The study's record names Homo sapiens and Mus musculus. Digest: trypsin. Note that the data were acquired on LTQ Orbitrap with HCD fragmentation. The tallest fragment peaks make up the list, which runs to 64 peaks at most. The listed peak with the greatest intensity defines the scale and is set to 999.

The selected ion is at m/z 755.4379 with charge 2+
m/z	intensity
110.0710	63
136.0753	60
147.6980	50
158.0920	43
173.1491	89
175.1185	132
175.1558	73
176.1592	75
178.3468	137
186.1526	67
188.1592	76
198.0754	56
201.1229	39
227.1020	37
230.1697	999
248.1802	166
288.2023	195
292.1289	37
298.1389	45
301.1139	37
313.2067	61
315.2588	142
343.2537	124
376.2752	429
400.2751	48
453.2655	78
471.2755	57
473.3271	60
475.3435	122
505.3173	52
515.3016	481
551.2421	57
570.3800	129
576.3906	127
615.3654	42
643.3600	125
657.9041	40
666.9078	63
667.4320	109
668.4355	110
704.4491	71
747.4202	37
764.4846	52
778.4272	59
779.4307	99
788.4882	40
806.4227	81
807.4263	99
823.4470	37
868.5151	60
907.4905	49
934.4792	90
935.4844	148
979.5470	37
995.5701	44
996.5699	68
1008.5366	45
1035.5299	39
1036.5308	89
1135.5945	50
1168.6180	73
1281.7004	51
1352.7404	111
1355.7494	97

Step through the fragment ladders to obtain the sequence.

A neutral mass of 1508.861 Da follows from the precursor at m/z 755.4379 with charge 2+.

y series read C-terminus first; origin at water plus a proton (19.018):
y1 376.2752: +357.2574 = K(+229.16)
y2 475.3435: +99.0683 = V
y3 576.3906: +101.0471 = T
y4 704.4491: +128.0585 = Q
y6 995.5701: +291.1210 = a gap that fits Q + Y (order open)
The whole peptide (MH+) lies 514.30 above the last y ion, matching a gap that fits E + R, or V + W, after taking off the terminal +229.16 (order open)

The b ions, taken from the N-terminus, build up from a proton (1.007):
b1 343.2537: +342.2464 = L/I with the terminal +229.16
b2 400.2751: +57.0214 = G
b3 515.3016: +115.0265 = D
b4 643.3600: +128.0584 = Q
b5 806.4227: +163.0627 = Y
b6 934.4792: +128.0565 = Q
b7 1035.5299: +101.0507 = T
MH+ less water exceeds the last b ion by 456.33, corresponding to a gap that fits K(+229.16) + V (order open)

Peptide match (+229.16)-LGDQYQTVK(+229.16); calc. mass 1508.860 Da. The masses do not tell L from I, so that choice is not read from the ladders.

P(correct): 0.99
Assignments: 136.0753 -> immonium Y, 230.1697 -> intact tag, 301.1139 -> int GDQ, 315.2588 -> a1, 343.2537 -> b1, 376.2752 -> y1, 400.2751 -> b2, 475.3435 -> y2, 515.3016 -> b3, 576.3906 -> y3, 615.3654 -> a4, 643.3600 -> b4, 704.4491 -> y4, 778.4272 -> a5, 806.4227 -> b5, 934.4792 -> b6, 995.5701 -> y6, 1035.5299 -> b7